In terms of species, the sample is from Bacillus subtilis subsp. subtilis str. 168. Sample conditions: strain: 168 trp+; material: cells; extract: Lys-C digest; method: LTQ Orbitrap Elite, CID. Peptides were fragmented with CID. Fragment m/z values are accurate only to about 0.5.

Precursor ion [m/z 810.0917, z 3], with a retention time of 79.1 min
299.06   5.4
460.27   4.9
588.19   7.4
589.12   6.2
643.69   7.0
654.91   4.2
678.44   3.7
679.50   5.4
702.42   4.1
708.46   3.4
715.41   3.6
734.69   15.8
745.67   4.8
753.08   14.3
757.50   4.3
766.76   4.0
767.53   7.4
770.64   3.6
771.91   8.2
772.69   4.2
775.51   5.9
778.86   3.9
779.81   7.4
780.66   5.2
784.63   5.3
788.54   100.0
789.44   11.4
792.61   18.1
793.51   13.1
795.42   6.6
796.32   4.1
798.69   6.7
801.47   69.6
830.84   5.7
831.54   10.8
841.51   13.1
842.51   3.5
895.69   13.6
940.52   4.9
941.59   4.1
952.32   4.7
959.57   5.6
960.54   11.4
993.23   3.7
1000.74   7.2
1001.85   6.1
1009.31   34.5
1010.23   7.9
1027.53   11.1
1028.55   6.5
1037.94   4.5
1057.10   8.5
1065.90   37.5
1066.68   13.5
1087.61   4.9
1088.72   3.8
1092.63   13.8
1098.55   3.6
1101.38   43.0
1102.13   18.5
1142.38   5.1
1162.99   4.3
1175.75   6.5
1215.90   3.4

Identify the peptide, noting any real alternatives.
NLALNIESRGFSVSVYNRSSSK
Confidence: very high, 99%
Could also be: nothing close

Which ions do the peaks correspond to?
* 299.06 = b3
* 678.44 = y6
* 734.69 = y20 3+
* 830.84 = y15 2+
* 841.51 = y7
* 842.51 = y7 isotope
* 895.69 = y16 2+
* 940.52 = y8
* 1009.31 = y18 2+
* 1027.53 = y9
* 1028.55 = y9 isotope
* 1065.90 = y19 2+
* 1101.38 = y20 2+

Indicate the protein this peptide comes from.
6-phosphogluconate dehydrogenase, NADP(+)-dependent, decarboxylating (gndA, P80859), residues 17 to 38.

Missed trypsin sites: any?
The peptide has 2, after R9 and R18.